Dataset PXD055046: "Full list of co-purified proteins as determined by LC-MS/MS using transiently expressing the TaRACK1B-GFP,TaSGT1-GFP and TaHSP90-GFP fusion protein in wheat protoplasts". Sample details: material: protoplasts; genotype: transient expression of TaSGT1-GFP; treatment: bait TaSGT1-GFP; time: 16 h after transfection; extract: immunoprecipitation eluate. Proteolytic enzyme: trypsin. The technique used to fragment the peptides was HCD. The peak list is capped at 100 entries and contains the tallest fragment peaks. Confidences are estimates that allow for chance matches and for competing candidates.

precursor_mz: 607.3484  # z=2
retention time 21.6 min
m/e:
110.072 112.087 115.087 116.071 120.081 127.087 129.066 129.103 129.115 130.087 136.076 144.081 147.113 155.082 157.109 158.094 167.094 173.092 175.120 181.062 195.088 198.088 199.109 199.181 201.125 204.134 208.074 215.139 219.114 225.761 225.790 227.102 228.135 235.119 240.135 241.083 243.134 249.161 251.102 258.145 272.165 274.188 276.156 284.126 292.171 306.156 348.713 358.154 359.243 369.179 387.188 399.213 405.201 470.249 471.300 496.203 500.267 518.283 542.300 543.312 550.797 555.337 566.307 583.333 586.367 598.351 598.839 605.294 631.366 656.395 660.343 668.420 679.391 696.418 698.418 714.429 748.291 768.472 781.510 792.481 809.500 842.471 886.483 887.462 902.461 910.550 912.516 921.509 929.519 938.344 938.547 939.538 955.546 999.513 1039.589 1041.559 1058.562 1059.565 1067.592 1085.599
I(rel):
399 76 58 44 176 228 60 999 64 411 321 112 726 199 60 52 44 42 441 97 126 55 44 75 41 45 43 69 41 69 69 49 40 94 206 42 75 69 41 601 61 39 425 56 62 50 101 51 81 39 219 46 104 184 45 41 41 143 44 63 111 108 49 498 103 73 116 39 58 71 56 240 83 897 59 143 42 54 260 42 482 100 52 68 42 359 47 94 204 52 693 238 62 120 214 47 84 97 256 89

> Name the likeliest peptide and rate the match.
- RQNALLLEEK - 0.99

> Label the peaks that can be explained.
y1+ (147.113), y2+ (276.156), y3+ (405.201), y4+ (518.283), y5+ (631.366), b3+ (399.213), b4+ (470.249), b5+ (583.333), b5++ (292.171), b6+ (696.418), b6++ (348.713), b7+ (809.500), b8+ (938.547), b9+ (1067.592), y1-H2O+ (129.103), y1-NH3+ (130.087), y2-H2O+ (258.145), y3-H2O+ (387.188), y4-H2O+ (500.267), y8-NH3+ (912.516), y9-H2O+ (1039.589), b5-NH3+ (566.307), b6-NH3+ (679.391), b7-NH3+ (792.481), b8-NH3+ (921.509), a1+ (129.115), a5+ (555.337), a6+ (668.420), a7+ (781.510), a8+ (910.550), parent-H2O++ (598.351), parent-NH3++ (598.839), internal-LE-CO (215.139), internal-LE (243.134), imm. R-NH3 (112.087)

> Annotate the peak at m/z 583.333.
The signal at m/z 583.333 is annotated b5+: the first 5 residues (RQNAL), charge 1+.

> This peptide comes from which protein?
Clathrin light chain (A0A140IJX4), residues 111 to 120 (not unique: other genes encoding it, 2).